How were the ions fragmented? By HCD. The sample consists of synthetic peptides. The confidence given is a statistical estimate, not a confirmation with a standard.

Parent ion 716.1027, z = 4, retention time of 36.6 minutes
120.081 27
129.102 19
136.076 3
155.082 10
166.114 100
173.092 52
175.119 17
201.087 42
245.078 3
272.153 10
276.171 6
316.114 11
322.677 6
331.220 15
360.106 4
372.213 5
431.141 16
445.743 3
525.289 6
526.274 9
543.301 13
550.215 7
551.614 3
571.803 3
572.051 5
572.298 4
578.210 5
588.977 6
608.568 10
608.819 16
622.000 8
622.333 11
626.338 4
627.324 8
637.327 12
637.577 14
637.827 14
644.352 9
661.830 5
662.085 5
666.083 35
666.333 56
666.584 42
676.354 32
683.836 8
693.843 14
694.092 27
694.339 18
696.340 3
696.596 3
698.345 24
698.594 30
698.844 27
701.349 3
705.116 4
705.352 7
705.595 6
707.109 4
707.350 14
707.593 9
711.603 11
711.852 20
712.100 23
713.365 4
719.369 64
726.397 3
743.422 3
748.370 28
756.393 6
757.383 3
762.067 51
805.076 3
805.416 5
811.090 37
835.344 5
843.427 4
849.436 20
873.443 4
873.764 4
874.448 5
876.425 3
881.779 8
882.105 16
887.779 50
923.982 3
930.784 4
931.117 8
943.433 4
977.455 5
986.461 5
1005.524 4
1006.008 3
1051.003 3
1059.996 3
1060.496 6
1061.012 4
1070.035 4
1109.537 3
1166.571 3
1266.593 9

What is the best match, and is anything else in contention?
{"AEDDFKEYVLRPSYNGSFVTPDRR": "99%"}

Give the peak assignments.
y2^2 = 166.114, y18^3 = 719.369, y22^4 isotope = 666.333, a2 = 173.092, y19^3 = 762.067, y22^3 = 887.779, b2 = 201.087, y22^4 2nd isotope = 666.584, y20^3 = 811.090, y22^4 = 666.083, y17^3 = 676.354, y23^4 isotope = 698.594, y13^2 = 748.370, y23^4 2nd isotope = 698.844, imm(F) = 120.081, y23^4 = 698.345, p-NH3^4 isotope = 712.100, p-NH3^4 = 711.852, y21^3 = 849.436, y1 = 175.119, b4 = 431.141, y2 = 331.220, y21^4 2nd isotope = 637.827, y21^4 isotope = 637.577, y4 = 543.301, y21^4 = 637.327, b3 = 316.114, p-H2O^4 = 711.603, y16^3 isotope = 622.333, y4^2 = 272.153, y4-NH3 = 526.274, y5 = 644.352, b11^2 = 683.836, y16^3 = 622.000, y23^3 isotope = 931.117, y5-NH3 = 627.324, a5 = 550.215, y5^2 = 322.677, internal-FK = 276.171, b18^2 isotope = 1060.496, y4-H2O = 525.289, y15^3 = 588.977, b5 = 578.210, b7 = 835.344, b17^2 = 986.461, y15-NH3^2 = 874.448, y6^2 = 372.213, b17-H2O^2 = 977.455, internal-EDD = 360.106, y5-H2O = 626.338, y17-NH3^2 = 1005.524, y23^3 = 930.784, y18-NH3^2 = 1070.035, y6-NH3 = 726.397, y6 = 743.422, b19^2 = 1109.537, b18^2 = 1059.996, imm(Y) = 136.076, y7^2 = 445.743, internal-ED = 245.078, y16-NH3^2 = 923.982